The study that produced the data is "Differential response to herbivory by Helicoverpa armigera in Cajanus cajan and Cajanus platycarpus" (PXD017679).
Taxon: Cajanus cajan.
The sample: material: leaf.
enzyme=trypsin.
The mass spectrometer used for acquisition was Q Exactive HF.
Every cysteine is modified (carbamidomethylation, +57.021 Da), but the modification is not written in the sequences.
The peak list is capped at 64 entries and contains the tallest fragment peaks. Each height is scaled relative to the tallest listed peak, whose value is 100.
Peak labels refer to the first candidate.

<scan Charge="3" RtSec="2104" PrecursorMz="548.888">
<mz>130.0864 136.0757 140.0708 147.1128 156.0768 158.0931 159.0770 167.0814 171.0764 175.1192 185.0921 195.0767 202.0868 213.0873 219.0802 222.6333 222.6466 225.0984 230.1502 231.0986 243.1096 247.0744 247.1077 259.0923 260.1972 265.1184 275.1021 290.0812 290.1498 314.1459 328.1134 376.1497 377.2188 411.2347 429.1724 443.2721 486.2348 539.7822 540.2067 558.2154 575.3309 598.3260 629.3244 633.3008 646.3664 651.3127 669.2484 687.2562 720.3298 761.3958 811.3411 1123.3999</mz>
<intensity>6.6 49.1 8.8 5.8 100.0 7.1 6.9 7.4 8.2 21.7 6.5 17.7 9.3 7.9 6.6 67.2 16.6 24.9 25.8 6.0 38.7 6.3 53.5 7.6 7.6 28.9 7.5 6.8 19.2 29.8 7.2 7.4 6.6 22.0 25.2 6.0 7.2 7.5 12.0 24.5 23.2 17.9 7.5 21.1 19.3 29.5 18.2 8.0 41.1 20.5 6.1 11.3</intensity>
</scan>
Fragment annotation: y1 at 156.08, immonium Y at 136.08, y2 at 243.11, y3 at 314.15, b5-H2O at 651.31, a2 at 265.12, TK internal at 230.15, y4 at 429.17, y2-H2O at 225.10, y5 at 558.22, y6-H2O at 669.25, y5-H2O at 540.21, y9 at 1123.40, y6 at 687.26, EE internal at 259.09, b2-H2O at 275.10, b3-H2O at 376.15, AS internal at 159.08, CE internal at 290.08, TKF internal at 377.22, b6-H2O at 811.34, EE-CO internal at 231.10
Rank 1: EYTKFCEEEDASH
Posterior probability: 99%
PTMs: only the fixed ones; Bond coverage: 7 of 12; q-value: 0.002; Protein's organism: Cajanus cajan; Precursor neutral mass: 1643.642 Da